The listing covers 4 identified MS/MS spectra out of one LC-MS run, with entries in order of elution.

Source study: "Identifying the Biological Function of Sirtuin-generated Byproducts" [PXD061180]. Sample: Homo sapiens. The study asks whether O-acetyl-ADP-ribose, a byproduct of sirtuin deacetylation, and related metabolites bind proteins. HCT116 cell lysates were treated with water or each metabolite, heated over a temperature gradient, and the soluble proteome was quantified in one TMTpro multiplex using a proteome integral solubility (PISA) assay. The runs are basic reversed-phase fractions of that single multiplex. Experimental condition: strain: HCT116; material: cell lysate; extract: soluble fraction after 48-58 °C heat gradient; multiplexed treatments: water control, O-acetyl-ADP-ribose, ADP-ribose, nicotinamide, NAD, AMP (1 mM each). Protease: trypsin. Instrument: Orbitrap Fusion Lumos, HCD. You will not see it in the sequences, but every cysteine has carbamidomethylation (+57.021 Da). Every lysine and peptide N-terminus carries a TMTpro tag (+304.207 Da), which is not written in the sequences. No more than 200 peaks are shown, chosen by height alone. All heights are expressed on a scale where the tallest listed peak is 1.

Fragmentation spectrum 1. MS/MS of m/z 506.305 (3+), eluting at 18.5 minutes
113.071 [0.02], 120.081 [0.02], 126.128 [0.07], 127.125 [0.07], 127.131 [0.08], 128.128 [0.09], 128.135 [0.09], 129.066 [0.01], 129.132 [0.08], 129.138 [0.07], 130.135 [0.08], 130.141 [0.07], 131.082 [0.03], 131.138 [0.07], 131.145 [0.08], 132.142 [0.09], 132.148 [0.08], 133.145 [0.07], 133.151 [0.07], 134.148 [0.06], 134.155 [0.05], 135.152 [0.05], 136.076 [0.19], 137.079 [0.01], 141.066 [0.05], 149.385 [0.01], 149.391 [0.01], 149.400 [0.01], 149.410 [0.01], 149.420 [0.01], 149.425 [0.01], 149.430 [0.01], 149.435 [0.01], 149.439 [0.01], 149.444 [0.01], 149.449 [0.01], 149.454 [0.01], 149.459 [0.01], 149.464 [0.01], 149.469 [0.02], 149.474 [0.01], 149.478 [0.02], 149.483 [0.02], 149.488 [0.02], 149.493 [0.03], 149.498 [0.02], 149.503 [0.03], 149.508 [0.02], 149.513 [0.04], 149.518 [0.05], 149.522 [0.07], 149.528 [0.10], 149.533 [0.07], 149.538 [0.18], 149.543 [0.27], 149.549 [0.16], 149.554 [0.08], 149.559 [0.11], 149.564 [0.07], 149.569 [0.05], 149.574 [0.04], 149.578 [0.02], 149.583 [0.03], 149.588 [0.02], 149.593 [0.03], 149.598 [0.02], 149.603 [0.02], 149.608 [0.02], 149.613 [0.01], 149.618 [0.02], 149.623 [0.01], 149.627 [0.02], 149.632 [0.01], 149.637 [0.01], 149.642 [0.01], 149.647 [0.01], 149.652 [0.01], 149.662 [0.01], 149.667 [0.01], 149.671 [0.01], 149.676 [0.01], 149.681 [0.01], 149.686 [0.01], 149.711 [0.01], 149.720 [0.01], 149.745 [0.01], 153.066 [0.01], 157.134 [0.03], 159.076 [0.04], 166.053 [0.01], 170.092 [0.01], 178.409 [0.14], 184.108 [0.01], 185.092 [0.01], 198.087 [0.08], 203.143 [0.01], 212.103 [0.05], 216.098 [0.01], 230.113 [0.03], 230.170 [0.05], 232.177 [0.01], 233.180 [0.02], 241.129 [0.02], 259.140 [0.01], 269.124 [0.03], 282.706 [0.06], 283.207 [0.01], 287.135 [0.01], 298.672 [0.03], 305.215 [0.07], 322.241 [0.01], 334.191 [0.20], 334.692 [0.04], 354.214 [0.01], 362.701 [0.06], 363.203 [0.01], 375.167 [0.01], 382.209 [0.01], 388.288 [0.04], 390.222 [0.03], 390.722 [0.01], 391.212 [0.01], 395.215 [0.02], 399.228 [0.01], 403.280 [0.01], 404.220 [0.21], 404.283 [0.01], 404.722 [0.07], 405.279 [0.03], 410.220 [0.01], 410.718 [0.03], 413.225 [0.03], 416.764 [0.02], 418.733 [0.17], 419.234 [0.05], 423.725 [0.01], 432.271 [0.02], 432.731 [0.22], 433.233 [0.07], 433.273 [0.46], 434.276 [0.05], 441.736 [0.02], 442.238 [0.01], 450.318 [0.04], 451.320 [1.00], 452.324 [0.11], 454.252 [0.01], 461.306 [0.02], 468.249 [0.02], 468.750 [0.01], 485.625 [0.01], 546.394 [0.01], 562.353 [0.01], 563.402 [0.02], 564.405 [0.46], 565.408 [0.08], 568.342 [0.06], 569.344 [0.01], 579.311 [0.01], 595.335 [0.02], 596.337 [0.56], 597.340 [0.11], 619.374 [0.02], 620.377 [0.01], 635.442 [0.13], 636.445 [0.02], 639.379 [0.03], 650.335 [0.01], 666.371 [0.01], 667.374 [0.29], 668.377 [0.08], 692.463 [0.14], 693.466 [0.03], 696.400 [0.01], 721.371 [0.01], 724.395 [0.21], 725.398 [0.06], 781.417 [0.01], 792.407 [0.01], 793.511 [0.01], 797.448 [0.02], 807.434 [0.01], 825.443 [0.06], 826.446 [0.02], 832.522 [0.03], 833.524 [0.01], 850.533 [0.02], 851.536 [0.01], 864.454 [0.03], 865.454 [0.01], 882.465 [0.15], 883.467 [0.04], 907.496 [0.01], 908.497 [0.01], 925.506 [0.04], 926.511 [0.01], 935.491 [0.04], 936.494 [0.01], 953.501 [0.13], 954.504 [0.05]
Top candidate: QYAGTGALK
Est. probability: 0.99
Backbone bonds with an ion: 8 of 8; Neutral mass: 1515.893 Da; Order taken from the database: none
Identified fragments: 451.320 y1, 596.337 b2, 564.405 y2, 433.273 b1, 667.374 b3, 724.395 b4, 136.076 immonium Y, 882.465 b6, 692.463 y4, 953.501 b7, 635.442 y3, 597.340 b2 M+1, 452.324 y1 M+1, 128.128 reporter, 132.142 reporter, 128.135 reporter, 131.145 reporter, 565.408 y2 M+1, 127.131 reporter, 668.377 b3 M+1, 129.132 reporter, 132.148 reporter, 130.135 reporter, 198.087 int. GTG-H2O, 131.138 reporter, 127.125 reporter, 126.128 reporter, 129.138 reporter, 133.145 reporter, 133.151 reporter, 130.141 reporter, 305.215 intact tag, 282.706 y2++, 825.443 b5, 568.342 a2, 134.148 reporter, 725.398 b4 M+1, 141.066 int. GT-H2O, 954.504 b7 M+1, 135.152 reporter, 134.155 reporter, 212.103 int. AGT-H2O, 434.276 b1 M+1, 159.076 int. GT, 883.467 b6 M+1, 925.506 a7, 935.491 b7-H2O, 639.379 a3, 693.466 y4 M+1, 405.279 a1, 864.454 b6-H2O, 230.113 int. AGT, 131.082 int. GT-CO, 832.522 y6-H2O, 850.533 y6, 636.445 y3 M+1, 416.764 y6-H2O++, 797.448 a5, 826.446 b5 M+1, 137.079 immonium Y M+1, 287.135 int. AGTG, 926.511 a7 M+1, 216.098 int. GTG, 793.511 y5, 851.536 y6 M+1, 283.207 y2++ M+1, 569.344 a2 M+1, 546.394 y2-H2O, 807.434 b5-H2O, 579.311 b2-NH3, 936.494 b7-H2O M+1, 696.400 a4, 865.454 b6-H2O M+1, 129.066 int. AG, 833.524 y6-H2O M+1

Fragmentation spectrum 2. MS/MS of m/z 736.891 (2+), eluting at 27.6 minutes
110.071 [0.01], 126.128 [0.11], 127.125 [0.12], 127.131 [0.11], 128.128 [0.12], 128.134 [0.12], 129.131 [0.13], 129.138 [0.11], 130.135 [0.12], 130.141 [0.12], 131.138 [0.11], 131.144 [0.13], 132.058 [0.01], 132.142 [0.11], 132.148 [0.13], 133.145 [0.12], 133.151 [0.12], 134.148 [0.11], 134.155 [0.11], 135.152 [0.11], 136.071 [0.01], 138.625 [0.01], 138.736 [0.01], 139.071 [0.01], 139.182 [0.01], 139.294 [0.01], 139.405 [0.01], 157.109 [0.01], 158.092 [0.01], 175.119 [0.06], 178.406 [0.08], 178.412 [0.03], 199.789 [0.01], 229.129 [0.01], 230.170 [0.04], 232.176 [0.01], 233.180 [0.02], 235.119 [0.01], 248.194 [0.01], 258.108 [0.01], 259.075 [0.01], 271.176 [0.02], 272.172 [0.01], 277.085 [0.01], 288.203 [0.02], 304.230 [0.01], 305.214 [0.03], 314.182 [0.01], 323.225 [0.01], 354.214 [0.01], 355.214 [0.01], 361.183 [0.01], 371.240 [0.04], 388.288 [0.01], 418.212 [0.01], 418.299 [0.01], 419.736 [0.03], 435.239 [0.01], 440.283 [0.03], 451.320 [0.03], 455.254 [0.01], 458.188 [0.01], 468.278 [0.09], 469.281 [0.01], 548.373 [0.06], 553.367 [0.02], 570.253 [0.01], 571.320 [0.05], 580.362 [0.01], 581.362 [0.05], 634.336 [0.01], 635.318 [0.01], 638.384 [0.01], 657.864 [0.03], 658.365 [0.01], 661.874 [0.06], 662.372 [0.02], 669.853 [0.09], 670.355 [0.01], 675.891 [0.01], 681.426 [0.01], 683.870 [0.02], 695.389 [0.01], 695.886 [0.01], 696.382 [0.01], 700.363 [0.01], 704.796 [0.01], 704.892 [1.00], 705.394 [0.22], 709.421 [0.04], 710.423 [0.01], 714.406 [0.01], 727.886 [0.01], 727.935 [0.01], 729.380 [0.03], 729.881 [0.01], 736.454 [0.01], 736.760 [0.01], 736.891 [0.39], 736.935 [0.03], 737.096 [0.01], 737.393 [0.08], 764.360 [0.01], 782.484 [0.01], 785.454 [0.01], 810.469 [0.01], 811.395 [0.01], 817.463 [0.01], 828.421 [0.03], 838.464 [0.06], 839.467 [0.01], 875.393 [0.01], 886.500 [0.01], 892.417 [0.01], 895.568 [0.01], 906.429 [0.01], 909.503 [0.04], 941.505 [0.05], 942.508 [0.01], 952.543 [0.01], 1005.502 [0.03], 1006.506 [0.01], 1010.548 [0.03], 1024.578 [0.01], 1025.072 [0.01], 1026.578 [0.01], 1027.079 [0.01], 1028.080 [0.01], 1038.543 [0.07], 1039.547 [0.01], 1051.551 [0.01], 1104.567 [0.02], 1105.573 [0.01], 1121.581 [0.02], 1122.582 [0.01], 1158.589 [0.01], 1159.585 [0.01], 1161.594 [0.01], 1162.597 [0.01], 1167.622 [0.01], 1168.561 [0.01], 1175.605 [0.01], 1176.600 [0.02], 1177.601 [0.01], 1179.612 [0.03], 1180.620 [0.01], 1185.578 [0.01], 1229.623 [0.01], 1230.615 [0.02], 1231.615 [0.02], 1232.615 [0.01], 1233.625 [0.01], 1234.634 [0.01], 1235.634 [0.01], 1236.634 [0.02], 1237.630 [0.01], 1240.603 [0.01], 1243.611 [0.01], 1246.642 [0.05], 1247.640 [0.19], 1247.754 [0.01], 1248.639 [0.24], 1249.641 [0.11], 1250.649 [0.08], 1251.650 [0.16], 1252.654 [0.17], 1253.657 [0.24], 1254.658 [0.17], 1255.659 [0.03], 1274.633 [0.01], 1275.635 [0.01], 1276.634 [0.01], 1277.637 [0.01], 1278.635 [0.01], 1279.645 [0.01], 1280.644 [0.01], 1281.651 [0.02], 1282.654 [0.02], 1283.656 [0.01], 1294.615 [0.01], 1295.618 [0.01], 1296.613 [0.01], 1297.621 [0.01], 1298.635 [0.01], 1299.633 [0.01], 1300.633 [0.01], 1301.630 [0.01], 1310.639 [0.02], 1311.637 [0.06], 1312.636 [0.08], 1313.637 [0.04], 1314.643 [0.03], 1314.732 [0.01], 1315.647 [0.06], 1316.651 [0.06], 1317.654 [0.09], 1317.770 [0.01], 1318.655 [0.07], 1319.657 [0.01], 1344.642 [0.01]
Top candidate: YIQEAEM[+15.9949]LR
Est. probability: 0.90
Backbone bonds with an ion: 8 of 8; Neutral mass: 1471.767 Da; Order taken from the database: none
Identified fragments: 704.892 p-CH4SO++, 736.891 p++, 705.394 p-CH4SO++ M+1, 132.148 reporter, 131.144 reporter, 129.131 reporter, 130.141 reporter, 128.128 reporter, 130.135 reporter, 133.145 reporter, 128.134 reporter, 133.151 reporter, 127.125 reporter, 127.131 reporter, 129.138 reporter, 132.142 reporter, 131.138 reporter, 134.148 reporter, 126.128 reporter, 135.152 reporter, 134.155 reporter, 468.278 b1, 737.393 p++ M+1, 1038.543 b6, 175.119 y1, 838.464 b4, 941.505 y8-CH4SO, 581.362 b2, 571.320 y5-CH4SO, 909.503 b5, 371.240 y3-CH4SO, 709.421 b3, 305.214 intact tag, 440.283 a1, 1005.502 y8, 828.421 y7-CH4SO, 1010.548 a6, 1121.581 b7-CH4SO, 288.203 y2, 271.176 y2-NH3, 553.367 a2, 700.363 y6-CH4SO, 635.318 y5, 435.239 y3, 158.092 y1-NH3, 810.469 a4, 1185.578 b7, 892.417 y7, 1039.547 b6 M+1, 942.508 y8-CH4SO M+1, 727.886 p-H2O++, 1006.506 y8 M+1, 681.426 a3, 764.360 y6, 710.423 b3 M+1, 1168.561 b7-NH3, 1122.582 b7-CH4SO M+1, 469.281 b1 M+1, 157.109 y1-H2O, 418.212 y3-NH3, 839.467 b4 M+1, 875.393 y7-NH3

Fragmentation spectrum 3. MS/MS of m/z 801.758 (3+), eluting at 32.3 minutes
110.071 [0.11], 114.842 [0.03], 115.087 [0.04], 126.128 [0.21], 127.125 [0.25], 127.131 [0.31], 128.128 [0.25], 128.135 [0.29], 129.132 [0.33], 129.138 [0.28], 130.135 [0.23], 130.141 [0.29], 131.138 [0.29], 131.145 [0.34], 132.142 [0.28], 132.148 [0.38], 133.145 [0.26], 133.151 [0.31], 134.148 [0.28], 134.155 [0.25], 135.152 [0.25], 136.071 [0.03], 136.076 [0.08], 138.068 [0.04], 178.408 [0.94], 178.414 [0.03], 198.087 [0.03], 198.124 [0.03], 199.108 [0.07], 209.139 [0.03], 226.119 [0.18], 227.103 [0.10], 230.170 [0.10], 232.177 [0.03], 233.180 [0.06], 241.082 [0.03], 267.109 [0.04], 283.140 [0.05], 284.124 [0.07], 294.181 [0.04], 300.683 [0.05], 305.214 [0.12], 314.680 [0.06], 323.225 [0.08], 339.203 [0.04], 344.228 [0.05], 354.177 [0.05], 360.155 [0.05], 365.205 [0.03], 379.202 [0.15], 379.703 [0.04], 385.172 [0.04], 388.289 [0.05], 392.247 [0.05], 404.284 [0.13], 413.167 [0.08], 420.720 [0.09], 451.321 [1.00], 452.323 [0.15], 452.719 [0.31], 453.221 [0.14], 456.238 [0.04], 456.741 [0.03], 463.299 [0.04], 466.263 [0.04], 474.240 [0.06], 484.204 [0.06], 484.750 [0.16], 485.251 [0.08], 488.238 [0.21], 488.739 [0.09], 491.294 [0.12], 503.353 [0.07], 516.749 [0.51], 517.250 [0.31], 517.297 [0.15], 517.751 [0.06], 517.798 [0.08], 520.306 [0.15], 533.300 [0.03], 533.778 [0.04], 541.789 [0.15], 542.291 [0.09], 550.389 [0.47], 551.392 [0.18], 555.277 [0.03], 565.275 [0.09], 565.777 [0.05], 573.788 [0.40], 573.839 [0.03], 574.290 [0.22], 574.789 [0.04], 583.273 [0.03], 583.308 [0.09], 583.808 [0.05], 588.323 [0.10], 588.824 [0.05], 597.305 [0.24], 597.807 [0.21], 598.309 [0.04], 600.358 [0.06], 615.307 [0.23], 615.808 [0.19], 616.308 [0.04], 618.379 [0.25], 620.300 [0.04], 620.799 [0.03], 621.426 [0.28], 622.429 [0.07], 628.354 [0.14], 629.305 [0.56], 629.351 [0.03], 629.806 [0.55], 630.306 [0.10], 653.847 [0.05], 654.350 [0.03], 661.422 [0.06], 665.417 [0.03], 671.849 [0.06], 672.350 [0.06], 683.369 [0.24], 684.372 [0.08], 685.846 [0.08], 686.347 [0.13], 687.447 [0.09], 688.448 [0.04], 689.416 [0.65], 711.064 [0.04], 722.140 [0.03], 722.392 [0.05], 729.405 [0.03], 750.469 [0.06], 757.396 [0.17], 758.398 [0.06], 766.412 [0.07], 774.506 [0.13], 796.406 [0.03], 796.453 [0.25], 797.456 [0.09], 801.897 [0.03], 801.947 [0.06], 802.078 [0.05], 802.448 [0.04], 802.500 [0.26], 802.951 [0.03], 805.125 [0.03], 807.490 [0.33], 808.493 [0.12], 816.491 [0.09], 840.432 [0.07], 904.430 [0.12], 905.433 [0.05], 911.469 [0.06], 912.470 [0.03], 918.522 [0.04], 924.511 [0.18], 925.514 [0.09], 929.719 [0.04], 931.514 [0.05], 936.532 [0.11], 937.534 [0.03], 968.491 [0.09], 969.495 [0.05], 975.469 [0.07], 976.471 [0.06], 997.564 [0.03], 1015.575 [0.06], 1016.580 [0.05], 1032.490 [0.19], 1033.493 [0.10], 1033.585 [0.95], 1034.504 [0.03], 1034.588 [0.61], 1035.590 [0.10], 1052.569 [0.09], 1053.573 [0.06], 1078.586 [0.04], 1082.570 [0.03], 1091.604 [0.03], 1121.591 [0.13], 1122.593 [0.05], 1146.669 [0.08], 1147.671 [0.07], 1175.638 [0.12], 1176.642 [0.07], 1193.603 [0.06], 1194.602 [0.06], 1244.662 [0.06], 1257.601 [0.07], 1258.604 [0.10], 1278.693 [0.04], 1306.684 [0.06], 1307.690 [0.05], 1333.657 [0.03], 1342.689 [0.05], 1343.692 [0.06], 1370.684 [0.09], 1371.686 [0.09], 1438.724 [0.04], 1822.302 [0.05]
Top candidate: WHEM[+15.9949]AGPQLPEGEAVK
Est. probability: 0.99
Backbone bonds with an ion: 15 of 15; Neutral mass: 2402.252 Da; Order taken from the database: none
Identified fragments: 451.321 y1, 1033.585 y7, 1034.588 y7 M+1, 629.305 b8++, 629.806 b8++ M+1, 516.749 b6++, 550.389 y2, 132.148 reporter, 131.145 reporter, 807.490 y5, 129.132 reporter, 133.151 reporter, 452.719 b4++, 517.250 b6++ M+1, 127.131 reporter, 128.135 reporter, 130.141 reporter, 131.138 reporter, 621.426 y3, 134.148 reporter, 129.138 reporter, 132.142 reporter, 133.145 reporter, 128.128 reporter, 134.155 reporter, 127.125 reporter, 135.152 reporter, 130.135 reporter, 488.238 b5++, 126.128 reporter, 1032.490 b6, 551.392 y2 M+1, 226.119 int. PQ, 757.396 b3, 517.297 y7++, 379.202 b3++, 452.323 y1 M+1, 628.354 b2, 453.221 b4++ M+1, 686.347 b9++ M+1, 305.214 intact tag, 808.493 y5 M+1, 904.430 b4, 491.294 b1, 110.071 immonium H, 936.532 y6, 227.103 int. PE, 1258.604 b8 M+1, 630.306 b8++ M+2, 1035.590 y7 M+2, 1033.493 b6 M+1, 1371.686 b9 M+1, 1370.684 b9, 968.491 b6-CH4SO, 488.739 b5++ M+1, 565.275 b7++, 413.167 int. PEGE, 517.798 y7++ M+1, 1146.669 y8, 685.846 b9++, 199.108 int. PE-CO, 1257.601 b8, 284.124 int. PEG, 622.429 y3 M+1, 840.432 b4-CH4SO, 1147.671 y8 M+1, 975.469 b5, 314.680 b2++, 1193.603 b8-CH4SO, 1015.575 y7-H2O, 1306.684 b9-CH4SO, 750.469 y4, 484.204 int. PEGEA, 976.471 b5 M+1, 517.751 b6++ M+2, 911.469 b5-CH4SO, 758.398 b3 M+1, 1343.692 a9 M+1, 1194.602 b8-CH4SO M+1, 600.358 a2, 283.140 int. GPQ, 905.433 b4 M+1, 969.495 b6-CH4SO M+1, 354.177 int. AGPQ, 565.777 b7++ M+1, 1016.580 y7-H2O M+1, 1307.690 b9-CH4SO M+1, 1342.689 a9, 267.109 int. HE, 918.522 y6-H2O, 620.300 b8-H2O++, 379.703 b3++ M+1, 463.299 a1, 339.203 int. PQL, 937.534 y6 M+1, 198.124 int. PQ-CO, 1034.504 b6 M+2, 912.470 b5-CH4SO M+1, 583.273 int. PEGEAV, 620.799 b8-H2O++ M+1, 573.839 y8++, 629.351 b2 M+1, 729.405 a3

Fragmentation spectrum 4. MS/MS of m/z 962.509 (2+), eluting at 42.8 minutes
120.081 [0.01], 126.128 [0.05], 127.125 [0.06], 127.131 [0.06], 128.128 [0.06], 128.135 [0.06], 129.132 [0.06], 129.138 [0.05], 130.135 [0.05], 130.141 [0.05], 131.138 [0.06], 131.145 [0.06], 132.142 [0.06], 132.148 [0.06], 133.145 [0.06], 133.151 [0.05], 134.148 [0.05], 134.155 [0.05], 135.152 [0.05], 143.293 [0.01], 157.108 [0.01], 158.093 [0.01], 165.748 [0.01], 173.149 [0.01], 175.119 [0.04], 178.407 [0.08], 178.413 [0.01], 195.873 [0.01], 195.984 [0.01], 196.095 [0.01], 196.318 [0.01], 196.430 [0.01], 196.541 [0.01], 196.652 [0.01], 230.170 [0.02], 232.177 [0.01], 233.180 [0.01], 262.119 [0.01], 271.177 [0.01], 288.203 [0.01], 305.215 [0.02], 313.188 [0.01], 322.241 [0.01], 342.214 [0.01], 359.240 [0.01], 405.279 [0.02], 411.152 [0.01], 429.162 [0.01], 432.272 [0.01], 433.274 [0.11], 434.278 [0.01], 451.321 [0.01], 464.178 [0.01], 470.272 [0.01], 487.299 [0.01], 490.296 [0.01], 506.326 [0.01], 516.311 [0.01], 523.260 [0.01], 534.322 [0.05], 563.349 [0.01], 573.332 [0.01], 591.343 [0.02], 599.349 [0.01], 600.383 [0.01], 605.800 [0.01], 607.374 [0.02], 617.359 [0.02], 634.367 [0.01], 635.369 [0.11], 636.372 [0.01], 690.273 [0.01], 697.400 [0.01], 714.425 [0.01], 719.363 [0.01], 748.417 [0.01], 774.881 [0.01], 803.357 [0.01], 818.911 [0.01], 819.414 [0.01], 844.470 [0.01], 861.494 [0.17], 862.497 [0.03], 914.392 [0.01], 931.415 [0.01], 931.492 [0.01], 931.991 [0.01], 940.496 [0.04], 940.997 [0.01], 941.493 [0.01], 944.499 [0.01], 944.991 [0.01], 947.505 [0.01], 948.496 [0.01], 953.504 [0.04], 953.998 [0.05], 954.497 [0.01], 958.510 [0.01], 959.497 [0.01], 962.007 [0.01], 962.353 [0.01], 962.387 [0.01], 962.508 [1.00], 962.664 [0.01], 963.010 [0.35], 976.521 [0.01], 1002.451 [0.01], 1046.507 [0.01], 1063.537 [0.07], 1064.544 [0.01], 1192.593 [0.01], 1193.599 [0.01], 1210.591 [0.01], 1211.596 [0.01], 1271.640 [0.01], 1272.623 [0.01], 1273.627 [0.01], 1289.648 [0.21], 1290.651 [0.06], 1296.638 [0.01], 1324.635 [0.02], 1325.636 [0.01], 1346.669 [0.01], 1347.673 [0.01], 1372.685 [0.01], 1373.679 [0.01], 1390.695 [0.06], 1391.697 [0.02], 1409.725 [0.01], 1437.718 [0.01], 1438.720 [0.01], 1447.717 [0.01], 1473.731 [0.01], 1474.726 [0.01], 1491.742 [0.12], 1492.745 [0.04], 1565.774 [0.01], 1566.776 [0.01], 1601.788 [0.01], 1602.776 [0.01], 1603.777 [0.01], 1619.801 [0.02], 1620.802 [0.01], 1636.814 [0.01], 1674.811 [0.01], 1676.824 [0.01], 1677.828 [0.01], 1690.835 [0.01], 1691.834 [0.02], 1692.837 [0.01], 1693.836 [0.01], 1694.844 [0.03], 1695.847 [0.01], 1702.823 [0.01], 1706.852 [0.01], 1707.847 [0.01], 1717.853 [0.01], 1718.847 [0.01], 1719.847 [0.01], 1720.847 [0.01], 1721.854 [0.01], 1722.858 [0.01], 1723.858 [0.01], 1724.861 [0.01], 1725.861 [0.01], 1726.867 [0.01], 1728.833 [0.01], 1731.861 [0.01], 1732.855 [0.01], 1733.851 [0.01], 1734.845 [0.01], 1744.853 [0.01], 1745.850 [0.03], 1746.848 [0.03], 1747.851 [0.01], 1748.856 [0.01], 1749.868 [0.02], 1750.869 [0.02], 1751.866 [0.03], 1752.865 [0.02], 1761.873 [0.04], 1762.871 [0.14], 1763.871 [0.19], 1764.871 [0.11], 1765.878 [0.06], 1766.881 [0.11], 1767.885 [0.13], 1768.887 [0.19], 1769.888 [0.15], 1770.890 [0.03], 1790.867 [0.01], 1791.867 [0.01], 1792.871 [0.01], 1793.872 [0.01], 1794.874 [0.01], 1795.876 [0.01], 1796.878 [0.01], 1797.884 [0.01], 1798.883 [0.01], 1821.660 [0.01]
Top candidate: QTTPESDFNLQALR
Est. probability: 0.99
Backbone bonds with an ion: 12 of 13; Neutral mass: 1923.003 Da; Order taken from the database: E5-S6
Identified fragments: 962.508 p++, 963.010 p++ M+1, 1289.648 y11, 861.494 y7, 1491.742 y13, 433.274 b1, 635.369 b3, 132.142 reporter, 127.131 reporter, 129.132 reporter, 128.135 reporter, 131.145 reporter, 132.148 reporter, 128.128 reporter, 127.125 reporter, 131.138 reporter, 1290.651 y11 M+1, 1390.695 y12, 133.145 reporter, 129.138 reporter, 133.151 reporter, 126.128 reporter, 534.322 b2, 130.135 reporter, 134.155 reporter, 953.998 p-H2O++ M+1, 134.148 reporter, 130.141 reporter, 135.152 reporter, 1492.745 y13 M+1, 953.504 p-H2O++, 175.119 y1, 862.497 y7 M+1, 405.279 a1, 1324.635 b9, 1619.801 b12-NH3, 305.215 intact tag, 1391.697 y12 M+1, 617.359 b3-H2O, 607.374 a3, 487.299 y4, 1437.718 b10, 1210.591 b8, 976.521 y8, 600.383 y5, 954.497 p-H2O++ M+2, 359.240 y3, 1272.623 y11-NH3, 1192.593 y10, 714.425 y6, 429.162 int. PESD, 690.273 int. PESDFN, 697.400 y6-NH3, 948.496 b6, 506.326 a2, 1473.731 y13-H2O, 1565.774 b11, 1636.814 b12, 1620.802 b12-NH3 M+1, 288.203 y2, 1372.685 y12-H2O, 158.093 y1-NH3, 120.081 immonium F, 959.497 y8-NH3, 636.372 b3 M+1, 1325.636 b9 M+1, 1474.726 y13-H2O M+1, 271.177 y2-NH3, 1271.640 y11-H2O, 342.214 y3-NH3, 470.272 y4-NH3, 516.311 b2-H2O, 958.510 y8-H2O, 434.278 b1 M+1, 262.119 int. FN, 1438.720 b10 M+1, 1193.599 y10 M+1, 1566.776 b11 M+1, 1273.627 y11-NH3 M+1, 1211.596 b8 M+1, 464.178 int. SDFN, 844.470 y7-NH3, 1373.679 y12-H2O M+1, 157.108 y1-H2O, 1409.725 a10, 1296.638 a9, 313.188 int. LQA